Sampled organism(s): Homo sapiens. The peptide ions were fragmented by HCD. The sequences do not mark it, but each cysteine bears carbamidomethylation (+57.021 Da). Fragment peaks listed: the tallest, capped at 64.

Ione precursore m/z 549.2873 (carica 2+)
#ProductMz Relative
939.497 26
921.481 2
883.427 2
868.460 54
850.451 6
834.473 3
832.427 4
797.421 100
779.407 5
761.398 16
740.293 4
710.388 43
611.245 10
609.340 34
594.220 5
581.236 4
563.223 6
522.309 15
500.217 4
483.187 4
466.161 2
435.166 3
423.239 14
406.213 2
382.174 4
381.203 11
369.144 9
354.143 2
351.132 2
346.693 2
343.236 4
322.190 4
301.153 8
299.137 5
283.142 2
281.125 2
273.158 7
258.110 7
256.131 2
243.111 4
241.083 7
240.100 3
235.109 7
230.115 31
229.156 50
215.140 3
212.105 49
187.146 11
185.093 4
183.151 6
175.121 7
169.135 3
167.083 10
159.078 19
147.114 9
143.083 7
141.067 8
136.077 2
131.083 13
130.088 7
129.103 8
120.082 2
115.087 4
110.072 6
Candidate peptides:
1. ASAASTSVTFR	almost certain
Modified residues: none | Formula: C46H76N14O17 | Monoisotopic mass: 1096.5513 Da | Precursor mass error: +8.0 ppm | Explained intensity: 65% | Bond coverage: 9 of 10 | Species: Homo sapiens | Measured neutral mass: 1096.560 Da | Order not shown by the fragments: A1-S2
Marked peaks:
m/z 175.121: y1 +R
m/z 322.190: y2 +F
m/z 423.239: y3 +T
m/z 522.309: y4 +V
m/z 609.340: y5 +S
m/z 710.388: y6 +T
m/z 797.421: y7 +S
m/z 868.460: y8 +A
m/z 939.497: y9 +A
m/z 159.078: b2 +AS
m/z 230.115: b3 +A
m/z 301.153: b4 +A
m/z 406.213: y3-NH3
m/z 346.693: y6-H2O++
m/z 779.407: y7-H2O
m/z 850.451: y8-H2O
m/z 921.481: y9-H2O
m/z 141.067: b2-H2O
m/z 212.105: b3-H2O
m/z 283.142: b4-H2O
m/z 131.083: a2
m/z 273.158: a4
m/z 115.087: int(AA-CO)
m/z 143.083: int(AA)
m/z 120.082: imm F